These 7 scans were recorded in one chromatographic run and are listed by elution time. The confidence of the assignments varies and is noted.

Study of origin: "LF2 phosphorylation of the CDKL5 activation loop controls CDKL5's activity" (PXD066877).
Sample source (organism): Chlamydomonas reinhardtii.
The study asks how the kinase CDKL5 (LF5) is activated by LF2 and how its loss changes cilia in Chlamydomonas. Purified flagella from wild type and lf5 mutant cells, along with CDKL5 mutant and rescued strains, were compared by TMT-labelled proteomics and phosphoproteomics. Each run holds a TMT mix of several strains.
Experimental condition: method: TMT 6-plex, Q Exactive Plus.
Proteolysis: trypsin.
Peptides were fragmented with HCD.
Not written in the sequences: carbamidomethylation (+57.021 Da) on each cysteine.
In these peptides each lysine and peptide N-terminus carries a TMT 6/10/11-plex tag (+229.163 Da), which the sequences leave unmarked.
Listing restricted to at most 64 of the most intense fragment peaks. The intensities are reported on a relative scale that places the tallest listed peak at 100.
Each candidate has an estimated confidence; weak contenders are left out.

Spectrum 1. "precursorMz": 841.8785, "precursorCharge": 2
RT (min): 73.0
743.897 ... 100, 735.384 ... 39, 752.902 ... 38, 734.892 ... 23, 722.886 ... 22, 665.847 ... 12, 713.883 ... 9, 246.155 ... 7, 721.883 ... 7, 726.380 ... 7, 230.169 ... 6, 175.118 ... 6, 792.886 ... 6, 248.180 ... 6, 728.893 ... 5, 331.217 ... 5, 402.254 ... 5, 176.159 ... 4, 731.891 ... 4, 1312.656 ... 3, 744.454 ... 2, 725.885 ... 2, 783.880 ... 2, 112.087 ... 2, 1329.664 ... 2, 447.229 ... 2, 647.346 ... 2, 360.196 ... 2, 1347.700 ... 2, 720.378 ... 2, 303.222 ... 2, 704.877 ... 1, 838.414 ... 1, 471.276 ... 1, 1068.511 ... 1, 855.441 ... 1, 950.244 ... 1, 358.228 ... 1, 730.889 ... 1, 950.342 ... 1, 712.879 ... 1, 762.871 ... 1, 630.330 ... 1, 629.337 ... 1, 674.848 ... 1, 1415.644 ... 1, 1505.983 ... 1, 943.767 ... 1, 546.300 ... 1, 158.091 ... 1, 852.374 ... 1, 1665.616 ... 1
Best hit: TAS[Phospho]SGS[Phospho]RTVSGGAR - 0.35 or TAS[Phospho]S[Phospho]GSRTVSGGAR - 0.35 or TASS[Phospho]GS[Phospho]RTVSGGAR - 0.10 or TAS[Phospho]SGSRT[Phospho]VSGGAR - 0.05 or other - 0.15
Fragment matches (top candidate):
- 112.087: imm. R-NH3
- 158.091: y1-NH3
- 175.118: y1
- 230.169: intact tag
- 246.155: y2
- 303.222: a1
- 331.217: b1
- 360.196: y4
- 402.254: b2
- 447.229: y5
- 471.276: b3-H3PO4
- 546.300: y6
- 629.337: y7-H2O
- 647.346: y7
- 792.886: prec-H3PO4^2

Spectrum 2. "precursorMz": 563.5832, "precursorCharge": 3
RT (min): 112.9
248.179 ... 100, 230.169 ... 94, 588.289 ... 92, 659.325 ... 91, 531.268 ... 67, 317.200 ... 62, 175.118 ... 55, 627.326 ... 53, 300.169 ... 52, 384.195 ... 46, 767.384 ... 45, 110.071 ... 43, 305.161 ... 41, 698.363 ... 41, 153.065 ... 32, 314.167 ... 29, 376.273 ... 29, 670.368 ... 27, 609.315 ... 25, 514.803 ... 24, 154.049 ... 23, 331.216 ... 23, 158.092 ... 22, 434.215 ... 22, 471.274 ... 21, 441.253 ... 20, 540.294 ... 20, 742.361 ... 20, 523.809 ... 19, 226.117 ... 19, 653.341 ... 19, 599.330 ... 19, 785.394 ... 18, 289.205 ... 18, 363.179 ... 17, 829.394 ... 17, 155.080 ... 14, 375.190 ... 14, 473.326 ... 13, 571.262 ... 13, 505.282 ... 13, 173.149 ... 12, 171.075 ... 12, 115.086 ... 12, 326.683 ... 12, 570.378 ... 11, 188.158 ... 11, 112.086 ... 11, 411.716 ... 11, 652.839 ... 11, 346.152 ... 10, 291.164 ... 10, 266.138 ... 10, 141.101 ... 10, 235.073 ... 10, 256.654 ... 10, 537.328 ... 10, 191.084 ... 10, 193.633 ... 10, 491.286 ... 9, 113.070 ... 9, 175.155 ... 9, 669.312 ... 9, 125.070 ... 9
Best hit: SPGS[Phospho]SASM[Oxidation]AGPAGMR - 0.70 or SPGSS[Phospho]ASM[Oxidation]AGPAGMR - 0.30
Fragment matches (top candidate):
- 112.086: imm. R-NH3
- 158.092: y1-NH3
- 175.118: y1
- 226.117: int(AGP)
- 230.169: intact tag
- 266.138: y5^2
- 289.205: a1
- 317.200: b1
- 346.152: y3-NH3
- 363.179: y3
- 434.215: y4
- 471.274: b3
- 531.268: y5
- 540.294: b4-H3PO4
- 571.262: y6-NH3
- 588.289: y6
- 627.326: b5-H3PO4
- 659.325: y7
- 698.363: b6-H3PO4
- 742.361: y8-CH4SO
- 785.394: b7-H3PO4
- 829.394: y9-CH4SO

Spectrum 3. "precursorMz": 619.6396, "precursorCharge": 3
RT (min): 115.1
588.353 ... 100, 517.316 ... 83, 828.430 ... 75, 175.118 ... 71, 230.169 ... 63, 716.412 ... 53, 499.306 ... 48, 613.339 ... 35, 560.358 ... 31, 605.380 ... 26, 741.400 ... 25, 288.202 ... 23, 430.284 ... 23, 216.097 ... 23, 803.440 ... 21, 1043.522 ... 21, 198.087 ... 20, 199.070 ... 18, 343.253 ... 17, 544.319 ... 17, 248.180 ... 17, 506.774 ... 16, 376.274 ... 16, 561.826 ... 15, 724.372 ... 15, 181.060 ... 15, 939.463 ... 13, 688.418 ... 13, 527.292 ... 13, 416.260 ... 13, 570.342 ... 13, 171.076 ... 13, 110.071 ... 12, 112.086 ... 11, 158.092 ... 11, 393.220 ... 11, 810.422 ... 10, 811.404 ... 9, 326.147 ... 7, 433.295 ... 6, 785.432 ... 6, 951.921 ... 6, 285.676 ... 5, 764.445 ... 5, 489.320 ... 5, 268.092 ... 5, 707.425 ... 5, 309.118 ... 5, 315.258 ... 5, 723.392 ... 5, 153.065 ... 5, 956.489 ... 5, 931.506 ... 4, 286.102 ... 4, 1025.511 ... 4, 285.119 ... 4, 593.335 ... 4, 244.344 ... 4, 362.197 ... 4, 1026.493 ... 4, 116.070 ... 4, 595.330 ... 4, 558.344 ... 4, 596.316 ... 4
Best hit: LSSAQSQSQS[Phospho]QQLR - 0.99
Theoretical neutral mass: 1855.8992 Da; Error: -1.2 ppm; Order not fixed by the main ion series: S8-S10
Fragment matches:
- 112.086: imm. R-NH3
- 158.092: y1-NH3
- 175.118: y1
- 198.087: int(QS-H2O)
- 216.097: int(QS)
- 230.169: intact tag
- 288.202: y2
- 315.258: a1
- 343.253: b1
- 416.260: y3
- 430.284: b2
- 489.320: a3
- 499.306: b3-H2O
- 517.316: b3
- 527.292: y4-NH3
- 544.319: y4
- 560.358: a4
- 570.342: b4-H2O
- 588.353: b4
- 613.339: y5-H3PO4
- 688.418: a5
- 716.412: b5
- 741.400: y6-H3PO4
- 785.432: b6-H2O
- 803.440: b6
- 828.430: y7-H3PO4
- 931.506: b7
- 956.489: y8-H3PO4
- 1043.522: y9-H3PO4

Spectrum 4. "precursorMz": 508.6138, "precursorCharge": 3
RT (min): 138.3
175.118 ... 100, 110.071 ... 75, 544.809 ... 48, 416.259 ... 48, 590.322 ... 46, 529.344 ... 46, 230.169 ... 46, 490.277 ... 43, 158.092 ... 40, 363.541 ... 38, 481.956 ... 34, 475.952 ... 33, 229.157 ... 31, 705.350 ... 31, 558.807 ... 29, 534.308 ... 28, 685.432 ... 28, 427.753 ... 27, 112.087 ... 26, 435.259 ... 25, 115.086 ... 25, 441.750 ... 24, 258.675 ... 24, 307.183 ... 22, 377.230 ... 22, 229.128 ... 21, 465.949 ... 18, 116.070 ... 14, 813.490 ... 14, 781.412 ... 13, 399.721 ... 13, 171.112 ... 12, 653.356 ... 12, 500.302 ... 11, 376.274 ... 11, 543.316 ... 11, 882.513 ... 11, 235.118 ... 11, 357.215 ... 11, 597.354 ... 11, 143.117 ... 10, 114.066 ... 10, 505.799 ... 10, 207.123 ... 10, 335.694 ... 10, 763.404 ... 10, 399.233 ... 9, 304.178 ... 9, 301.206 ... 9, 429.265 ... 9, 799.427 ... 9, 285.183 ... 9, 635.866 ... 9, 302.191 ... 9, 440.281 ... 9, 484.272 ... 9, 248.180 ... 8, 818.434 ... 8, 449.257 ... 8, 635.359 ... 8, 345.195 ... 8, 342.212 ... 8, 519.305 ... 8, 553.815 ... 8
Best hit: ARSS[Phospho]GAGVLGLAR - 0.75 or ARS[Phospho]SGAGVLGLAR - 0.20
Fragment matches (top candidate):
- 112.087: imm. R-NH3
- 158.092: y1-NH3
- 175.118: y1
- 229.128: y2-NH3
- 229.157: b2^2
- 230.169: intact tag
- 301.206: b1
- 307.183: b4-H3PO4^2
- 335.694: b5-H3PO4^2
- 342.212: y3-NH3
- 399.233: y4-NH3
- 399.721: b7-H3PO4^2
- 416.259: y4
- 440.281: b2-NH3
- 449.257: b8-H3PO4^2
- 475.952: prec-H3PO4^3
- 505.799: b9-H3PO4^2
- 529.344: y5
- 534.308: b10-H3PO4^2
- 685.432: y7
- 813.490: y9
- 882.513: y10-H3PO4

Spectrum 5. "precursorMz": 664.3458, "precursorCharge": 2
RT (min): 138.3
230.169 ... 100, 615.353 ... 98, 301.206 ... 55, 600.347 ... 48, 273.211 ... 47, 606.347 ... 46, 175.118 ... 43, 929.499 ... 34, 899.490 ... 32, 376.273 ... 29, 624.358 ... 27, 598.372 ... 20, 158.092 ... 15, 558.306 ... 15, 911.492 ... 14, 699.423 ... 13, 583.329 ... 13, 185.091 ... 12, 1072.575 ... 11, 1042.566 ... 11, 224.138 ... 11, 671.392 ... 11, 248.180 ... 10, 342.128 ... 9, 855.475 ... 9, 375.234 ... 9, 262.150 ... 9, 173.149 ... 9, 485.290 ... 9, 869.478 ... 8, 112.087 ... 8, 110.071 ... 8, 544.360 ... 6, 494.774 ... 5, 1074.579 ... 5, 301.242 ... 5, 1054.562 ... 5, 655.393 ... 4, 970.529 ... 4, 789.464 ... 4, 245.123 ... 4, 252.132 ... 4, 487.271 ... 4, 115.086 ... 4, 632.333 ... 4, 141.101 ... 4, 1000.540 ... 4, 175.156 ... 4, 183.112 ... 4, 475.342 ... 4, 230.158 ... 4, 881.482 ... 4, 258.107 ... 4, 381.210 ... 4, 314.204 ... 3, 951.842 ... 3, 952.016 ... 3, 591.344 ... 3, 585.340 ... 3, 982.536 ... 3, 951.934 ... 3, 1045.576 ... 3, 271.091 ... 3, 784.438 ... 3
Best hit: APSITSS[Phospho]LSR - 0.60 or APSITS[Phospho]SLSR - 0.40
Fragment matches (top candidate):
- 112.087: imm. R-NH3
- 158.092: y1-NH3
- 175.118: y1
- 185.091: int(PS)
- 230.169: intact tag
- 245.123: y2-NH3
- 262.150: y2
- 273.211: a1
- 301.206: b1
- 375.234: y3
- 485.290: b3
- 598.372: b4
- 615.353: prec-H3PO4^2
- 632.333: y6-H3PO4
- 699.423: b5
- 855.475: b7-H3PO4
- 929.499: y9-H3PO4

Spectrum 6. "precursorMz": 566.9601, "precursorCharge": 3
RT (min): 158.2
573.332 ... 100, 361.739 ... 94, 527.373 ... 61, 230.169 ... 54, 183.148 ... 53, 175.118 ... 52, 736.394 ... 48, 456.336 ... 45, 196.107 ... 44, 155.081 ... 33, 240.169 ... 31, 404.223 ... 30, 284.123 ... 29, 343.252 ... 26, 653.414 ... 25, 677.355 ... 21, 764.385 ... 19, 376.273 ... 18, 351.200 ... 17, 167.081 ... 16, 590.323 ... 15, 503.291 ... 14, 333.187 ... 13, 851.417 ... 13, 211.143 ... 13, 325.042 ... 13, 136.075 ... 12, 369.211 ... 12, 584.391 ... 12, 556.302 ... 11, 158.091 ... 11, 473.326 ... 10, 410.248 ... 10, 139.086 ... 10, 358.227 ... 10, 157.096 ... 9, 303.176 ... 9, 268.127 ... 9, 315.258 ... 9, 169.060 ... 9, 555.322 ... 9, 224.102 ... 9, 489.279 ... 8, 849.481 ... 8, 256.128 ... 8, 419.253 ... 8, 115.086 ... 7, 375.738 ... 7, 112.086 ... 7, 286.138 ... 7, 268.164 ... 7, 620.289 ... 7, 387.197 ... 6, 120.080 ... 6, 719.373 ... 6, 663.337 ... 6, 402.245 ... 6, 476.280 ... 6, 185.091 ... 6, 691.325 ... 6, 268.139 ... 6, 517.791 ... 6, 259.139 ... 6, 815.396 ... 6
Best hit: LLAGS[Phospho]PSSSSVAGRT - 0.99
Theoretical neutral mass: 1697.8552 Da; Error: +1.9 ppm; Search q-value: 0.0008; Order not fixed by the main ion series: S5-P6, G13-T15
Fragment matches:
- 112.086: imm. R-NH3
- 158.091: y3-H2O^2
- 230.169: intact tag
- 259.139: y2-NH3
- 315.258: a1
- 333.187: y3
- 343.252: b1
- 387.197: y4-NH3
- 404.223: y4
- 456.336: b2
- 503.291: y5
- 527.373: b3
- 584.391: b4
- 590.323: y6
- 653.414: b5-H3PO4
- 677.355: y7
- 764.385: y8
- 851.417: y9

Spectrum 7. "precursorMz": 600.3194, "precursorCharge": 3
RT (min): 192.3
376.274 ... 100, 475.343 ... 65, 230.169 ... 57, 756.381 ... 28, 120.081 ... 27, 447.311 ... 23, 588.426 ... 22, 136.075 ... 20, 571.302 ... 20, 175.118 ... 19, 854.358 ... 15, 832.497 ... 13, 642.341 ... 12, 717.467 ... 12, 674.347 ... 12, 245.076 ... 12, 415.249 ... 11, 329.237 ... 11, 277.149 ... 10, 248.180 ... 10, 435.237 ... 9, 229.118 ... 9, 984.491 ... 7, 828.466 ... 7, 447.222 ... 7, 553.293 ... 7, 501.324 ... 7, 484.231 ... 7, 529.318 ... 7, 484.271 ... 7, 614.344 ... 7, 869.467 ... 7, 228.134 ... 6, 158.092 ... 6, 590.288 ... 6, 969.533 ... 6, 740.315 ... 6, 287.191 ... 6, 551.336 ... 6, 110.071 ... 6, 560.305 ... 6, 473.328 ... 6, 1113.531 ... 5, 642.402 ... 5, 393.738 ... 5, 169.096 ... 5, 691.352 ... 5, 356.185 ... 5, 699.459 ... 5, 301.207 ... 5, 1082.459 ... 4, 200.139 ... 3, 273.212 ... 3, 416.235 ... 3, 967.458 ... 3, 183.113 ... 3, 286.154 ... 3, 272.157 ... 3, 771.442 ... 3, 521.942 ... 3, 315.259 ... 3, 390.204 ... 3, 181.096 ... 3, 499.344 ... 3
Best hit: GQS[Phospho]SANLDELVK - 0.80 or GQSS[Phospho]ANLDELVK - 0.20
Fragment matches (top candidate):
- 200.139: int(NL-CO)
- 228.134: int(NL)
- 229.118: int(LD)
- 230.169: intact tag
- 245.076: int(DE)
- 287.191: b1
- 376.274: y1
- 415.249: b2
- 475.343: y2
- 484.271: b3-H3PO4
- 571.302: b4-H3PO4
- 588.426: y3
- 642.341: b5-H3PO4
- 699.459: y4-H2O
- 717.467: y4
- 740.315: b5
- 756.381: b6-H3PO4
- 832.497: y5
- 854.358: b6
- 869.467: b7-H3PO4
- 984.491: b8-H3PO4
- 1082.459: b8
- 1113.531: b9-H3PO4